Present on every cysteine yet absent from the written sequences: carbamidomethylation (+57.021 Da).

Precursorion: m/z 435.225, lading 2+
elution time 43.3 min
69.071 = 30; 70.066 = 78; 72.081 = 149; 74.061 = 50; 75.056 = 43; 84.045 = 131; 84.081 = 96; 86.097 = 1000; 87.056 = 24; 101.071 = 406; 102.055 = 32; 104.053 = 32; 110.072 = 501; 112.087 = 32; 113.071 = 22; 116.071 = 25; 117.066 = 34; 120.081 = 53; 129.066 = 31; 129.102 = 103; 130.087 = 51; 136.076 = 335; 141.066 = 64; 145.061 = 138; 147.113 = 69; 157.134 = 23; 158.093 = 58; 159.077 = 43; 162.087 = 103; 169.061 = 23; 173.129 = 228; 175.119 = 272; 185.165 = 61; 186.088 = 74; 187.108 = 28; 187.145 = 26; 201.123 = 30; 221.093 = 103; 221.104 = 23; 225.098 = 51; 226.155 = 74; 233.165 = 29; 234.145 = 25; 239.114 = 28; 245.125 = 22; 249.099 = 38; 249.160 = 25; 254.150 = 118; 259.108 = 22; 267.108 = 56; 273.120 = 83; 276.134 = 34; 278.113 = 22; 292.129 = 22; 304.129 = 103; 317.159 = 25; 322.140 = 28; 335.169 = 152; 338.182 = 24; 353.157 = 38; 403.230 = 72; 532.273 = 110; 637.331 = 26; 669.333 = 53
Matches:
  SIHEVER [85%]
Formula: C36H60N12O13; Calculated mass: 868.4403 Da; Cleavages seen: 4 of 6; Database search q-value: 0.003; Protein: NAD-specific glutamate dehydrogenase (gluD, Q99VD0); Species: Staphylococcus aureus; Measured neutral mass: 868.435 Da; Cleavage: one end was not made by the enzyme; Residues the ladder does not order: S1-I2, V5-E6
Identified fragments:
69.071 = 30 "unassigned"; 70.066 = 78 "unassigned"; 72.081 = 149 "imm V"; 74.061 = 50 "unassigned"; 75.056 = 43 "unassigned"; 84.045 = 131 "imm E-18"; 84.081 = 96 "unassigned"; 86.097 = 1000 "imm L/I"; 87.056 = 24 "unassigned"; 101.071 = 406 "unassigned"; 102.055 = 32 "imm E"; 104.053 = 32 "unassigned"; 110.072 = 501 "imm H"; 112.087 = 32 "imm R-17"; 113.071 = 22 "unassigned"; 116.071 = 25 "unassigned"; 117.066 = 34 "unassigned"; 120.081 = 53 "unassigned"; 129.066 = 31 "unassigned"; 129.102 = 103 "unassigned"; 130.087 = 51 "unassigned"; 136.076 = 335 "unassigned"; 141.066 = 64 "unassigned"; 145.061 = 138 "unassigned"; 147.113 = 69 "unassigned"; 157.134 = 23 "unassigned"; 158.093 = 58 "y(1)-17"; 159.077 = 43 "unassigned"; 162.087 = 103 "unassigned"; 169.061 = 23 "unassigned"; 173.129 = 228 "a(2)"; 175.119 = 272 "y(1)"; 185.165 = 61 "unassigned"; 186.088 = 74 "unassigned"; 187.108 = 28 "unassigned"; 187.145 = 26 "unassigned"; 201.123 = 30 "b(2)"; 221.093 = 103 "unassigned"; 221.104 = 23 "unassigned"; 225.098 = 51 "unassigned"; 226.155 = 74 "unassigned"; 233.165 = 29 "unassigned"; 234.145 = 25 "unassigned"; 239.114 = 28 "internal-HE-28"; 245.125 = 22 "unassigned"; 249.099 = 38 "internal-HE-18"; 249.160 = 25 "unassigned"; 254.150 = 118 "unassigned"; 259.108 = 22 "unassigned"; 267.108 = 56 "internal-HE"; 273.120 = 83 "unassigned"; 276.134 = 34 "unassigned"; 278.113 = 22 "unassigned"; 292.129 = 22 "unassigned"; 304.129 = 103 "unassigned"; 317.159 = 25 "unassigned"; 322.140 = 28 "unassigned"; 335.169 = 152 "y(5)(2+)"; 338.182 = 24 "b(3)"; 353.157 = 38 "unassigned"; 403.230 = 72 "y(3)"; 532.273 = 110 "y(4)"; 637.331 = 26 "unassigned"; 669.333 = 53 "y(5)"

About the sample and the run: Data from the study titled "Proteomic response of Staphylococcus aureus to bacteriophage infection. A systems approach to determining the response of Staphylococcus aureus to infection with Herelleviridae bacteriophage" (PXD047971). Source species: Staphylococcus aureus. Cells were lysed with lysostaphin and deoxycholate, reduced with TCEP, alkylated with chloroacetamide, precipitated with chloroform-methanol, digested with trypsin and desalted on C18. Analysis was by nanoLC reversed-phase C18 on a Q Exactive HF-X with nano-ESI. The sample: strain: SA191REV (sequence type 239); material: cells; medium: LB. The digestion used trypsin.